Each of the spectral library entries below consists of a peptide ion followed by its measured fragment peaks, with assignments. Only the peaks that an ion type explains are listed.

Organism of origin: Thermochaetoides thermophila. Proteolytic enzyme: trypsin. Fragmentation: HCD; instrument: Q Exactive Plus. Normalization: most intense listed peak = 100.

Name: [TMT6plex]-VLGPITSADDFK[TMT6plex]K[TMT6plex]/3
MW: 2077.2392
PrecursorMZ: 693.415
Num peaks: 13
230.170 100 whole tag
301.242 16 a1
329.238 42 b1
376.275 53 y1
440.804 36 y3(2+)
442.322 21 b2
498.317 37 y4(2+)
499.343 17 b3
687.418 15 precursor-H2O(3+)
790.460 28 y10(2+)
818.968 37 y11(2+)
875.510 47 y12(2+)
1198.646 17 b10
Assignment confidence: highly likely, 90%

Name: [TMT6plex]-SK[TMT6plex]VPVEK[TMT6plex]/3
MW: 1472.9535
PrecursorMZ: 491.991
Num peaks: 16
230.170 40 whole tag
337.733 26 b2(2+)
376.275 21 y1
387.267 57 b3(2+)
485.328 16 b5(2+)
485.990 4 precursor-H2O(3+)
486.323 5 precursor-H2O(3+) 13C
505.317 28 y2
549.849 14 b6(2+)
579.388 6 y6(2+)
604.386 12 y3
674.459 7 b2
701.439 100 y4
745.533 5 a3
773.528 10 b3
800.507 11 y5
Assignment confidence: almost certain, 99%

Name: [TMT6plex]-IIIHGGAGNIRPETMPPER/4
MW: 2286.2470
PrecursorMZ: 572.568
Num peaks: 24
110.071 48 immonium H
175.119 12 y1
230.170 6 whole tag
343.254 9 b1
353.744 11 b4(2+)
382.255 6 b5(2+)
410.765 5 b6(2+)
456.338 36 b2
481.240 5 y4-NH3
498.267 8 y4
531.816 4 b9(2+)
541.428 5 a3
553.656 3 b14(3+)
569.423 63 b3
588.357 3 b10(2+)
698.854 9 y12(2+)
730.356 4 y6
734.373 7 y13(2+)
762.884 22 y14(2+)
782.885 3 y15-NH3(2+)
791.394 100 y15(2+)
829.982 3 b14(2+)
859.924 10 y16(2+)
956.451 11 y8
Assignment confidence: almost certain, 99%

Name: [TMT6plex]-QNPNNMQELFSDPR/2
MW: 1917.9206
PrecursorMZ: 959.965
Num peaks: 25
175.119 8 y1
230.170 7 whole tag
254.161 2 y2-H2O
255.145 7 y2-NH3
272.171 100 y2
330.233 3 a1
358.228 8 b1
444.276 3 a2
472.271 11 b2
569.324 1 b3
683.366 2 b4
734.380 2 y6
797.410 4 b5
900.455 1 a6
928.448 4 b6
951.455 3 precursor-NH3(2+)
1056.505 3 b7
1157.553 1 a8
1185.547 6 b8
1298.633 3 b9
1445.709 2 b10
1447.659 3 y12
1561.702 1 y13
1630.736 4 b12-NH3
1647.760 14 b12
Assignment confidence: almost certain, 99%

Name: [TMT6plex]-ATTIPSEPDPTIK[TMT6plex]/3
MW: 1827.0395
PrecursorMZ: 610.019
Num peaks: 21
167.081 11 int. PS-H2O
171.112 8 int. PT-CO
185.092 14 int. PS
199.107 10 int. PT
213.087 22 int. PD
230.170 29 whole tag
344.233 51 y4(2+)
376.275 67 y1
489.359 39 y2
503.302 50 b3
588.393 16 a4
590.406 33 y3
598.379 12 b4-H2O
616.385 100 b4
687.459 89 y4
800.471 14 b6
802.484 11 y5
899.539 23 y6
901.517 14 a7
929.513 38 b7
1141.591 8 b9
Assignment confidence: almost certain, 99%